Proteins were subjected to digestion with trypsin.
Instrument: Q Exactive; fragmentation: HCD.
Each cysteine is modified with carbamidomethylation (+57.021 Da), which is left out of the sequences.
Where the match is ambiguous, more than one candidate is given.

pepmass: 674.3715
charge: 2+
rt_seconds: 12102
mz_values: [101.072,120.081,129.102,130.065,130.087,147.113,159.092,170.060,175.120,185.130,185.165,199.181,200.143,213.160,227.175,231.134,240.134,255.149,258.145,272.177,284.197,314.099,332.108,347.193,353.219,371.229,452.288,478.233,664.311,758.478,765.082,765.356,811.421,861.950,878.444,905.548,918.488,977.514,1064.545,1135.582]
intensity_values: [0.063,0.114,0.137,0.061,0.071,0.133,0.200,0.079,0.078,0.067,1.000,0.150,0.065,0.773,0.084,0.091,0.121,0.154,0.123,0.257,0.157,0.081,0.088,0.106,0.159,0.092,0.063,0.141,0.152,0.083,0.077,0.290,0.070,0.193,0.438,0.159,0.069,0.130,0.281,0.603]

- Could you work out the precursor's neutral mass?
  1346.728 Da, where the mass equals 2 times (m/z − 1.00728).

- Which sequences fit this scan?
  VLASVLTWMAEK
Certainty: firm, 99%

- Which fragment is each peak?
  y1+	147.113
y3+	347.193
y4+	478.233
y5+	664.311
y6+	765.356
y7+	878.444
y8+	977.514
y9+	1064.545
y10+	1135.582
b2+	213.160
b3+	284.197
b4+	371.229
y1-H2O+	129.102
y1-NH3+	130.087
y2-H2O+	258.145
b4-H2O+	353.219
b5-H2O+	452.288
a2+	185.165
internal LA	185.130
Imm-W	159.092